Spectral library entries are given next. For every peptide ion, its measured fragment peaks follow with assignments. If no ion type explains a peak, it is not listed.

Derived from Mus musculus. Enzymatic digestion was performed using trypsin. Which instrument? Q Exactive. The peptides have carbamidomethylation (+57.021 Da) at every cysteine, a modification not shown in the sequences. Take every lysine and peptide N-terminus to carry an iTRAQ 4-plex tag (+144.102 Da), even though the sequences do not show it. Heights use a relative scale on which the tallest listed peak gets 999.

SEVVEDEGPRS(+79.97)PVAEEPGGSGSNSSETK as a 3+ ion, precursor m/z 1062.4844
145.109 266 whole tag
201.086 33 int(AE)
204.146 103 a1
227.105 36 int(EP)
232.141 167 b1
291.215 319 y1
299.135 31 int(PGGS)
333.189 109 a2
361.184 679 b2
392.263 624 y2
432.258 204 a3
460.253 999 b3
521.305 130 y3
559.322 314 b4
608.337 202 y4
621.807 31 b10^2
626.301 181 y12^2
656.319 215 b11-H3PO4^2
656.820 234 b11-H3PO4^2 13C
688.364 191 b5
695.370 204 y5
754.377 135 b13-H3PO4^2
792.381 34 y6-NH3
803.391 257 b6
809.412 125 y6
854.418 91 b15-H3PO4^2
854.918 125 b15-H3PO4^2 13C
896.442 117 y7
918.933 35 b16-H3PO4^2
932.432 95 b7
953.463 102 y8
1040.490 98 y9
1078.523 38 y21-H3PO4^2
1079.016 86 y21-H3PO4^2 13C
1097.516 128 y10
1154.536 96 y11
1233.579 94 y12-H2O
1251.593 437 y12
1311.626 41 b11-H3PO4
1312.623 48 b11-H3PO4 13C
1776.833 32 y17
Estimated probability: 99%

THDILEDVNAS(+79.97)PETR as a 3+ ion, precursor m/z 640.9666
102.055 131 imm E
110.072 187 imm H
112.087 34 imm R-NH3
145.109 73 whole tag
158.093 89 y1-NH3
175.119 332 y1
199.108 33 int(PE-CO)
215.139 30 int(LE-CO)
227.067 27 int(ED-H2O)
227.103 26 int(PE)
229.120 20 int(DI)
243.134 69 int(LE)
245.077 36 int(ED)
249.625 354 b3^2
251.635 35 y4^2
253.093 54 int(HD)
259.141 71 y2-NH3
276.167 291 y2
306.167 277 b4^2
358.161 81 int(LED)
362.710 69 b5^2
383.217 77 b2
405.210 34 y3
427.231 33 b6^2
484.249 21 y4-H2O
484.745 181 b7^2
498.244 999 b3
502.263 354 y4
571.283 152 y5-H3PO4
583.333 35 a4
611.328 580 b4
724.411 134 b5
756.364 301 y7-H3PO4
774.370 22 b13-H3PO4^2
853.457 27 b6
855.431 70 y8-H3PO4
968.479 88 b7
970.455 76 y9-H3PO4
1099.504 24 y10-H3PO4
Estimated probability: 99%

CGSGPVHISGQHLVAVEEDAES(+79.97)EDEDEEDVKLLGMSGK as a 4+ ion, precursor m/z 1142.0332
110.072 846 imm H
145.109 193 whole tag
171.113 68 int(VA)
223.155 99 int(HI-CO)
251.150 136 int(HI)
277.145 98 a1
291.215 170 y1
305.139 134 b1
348.236 258 y2
410.178 66 int(SGQH)
420.201 256 b7^2
431.183 61 b3-H2O
435.268 373 y3
449.194 81 b3
476.744 108 b8^2
506.215 159 b4
520.259 67 b9^2
548.770 55 b10^2
561.352 105 y8^2
566.309 137 y4
610.886 429 y9^2
612.799 419 b11^2
623.331 658 y5
668.398 51 y10^2
672.324 114 b12-H2O^2
674.341 181 a6
681.329 999 b12^2
702.336 411 b6
732.920 53 y11^2
736.414 380 y6
737.871 546 b13^2
787.405 374 b14^2
797.442 115 y12^2
811.400 122 a7
822.923 272 b15^2
839.395 338 b7
849.498 264 y7
854.952 51 y13^2
872.463 69 b16^2
919.476 88 y14^2
952.480 157 b8
1059.013 57 b19^2
1076.021 54 y17-H3PO4^2
1121.696 137 y8
1176.063 88 y19-H3PO4^2
1220.764 126 y9
1224.592 239 b11
1335.790 49 y10
Estimated probability: 99%

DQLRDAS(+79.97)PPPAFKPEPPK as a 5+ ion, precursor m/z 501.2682
102.055 214 imm E
112.087 54 imm R-NH3
120.081 183 imm F
145.109 293 whole tag
169.098 48 int(PA)
199.108 75 int(PE-CO)
227.103 64 int(PE)
243.164 92 y3^2
260.135 92 b1
291.215 817 y1
386.708 205 b5^2
388.268 610 y2
456.737 999 b7-H3PO4^2
473.286 64 a3
485.321 791 y3
491.308 73 int(AFK)
492.313 74 y6^2
505.263 747 b8-H3PO4^2
588.361 186 int(PAFK)
601.362 63 y8^2
649.888 212 y9^2
814.461 63 int(PAFKPE)
912.465 277 b7-H3PO4
Estimated probability: 99%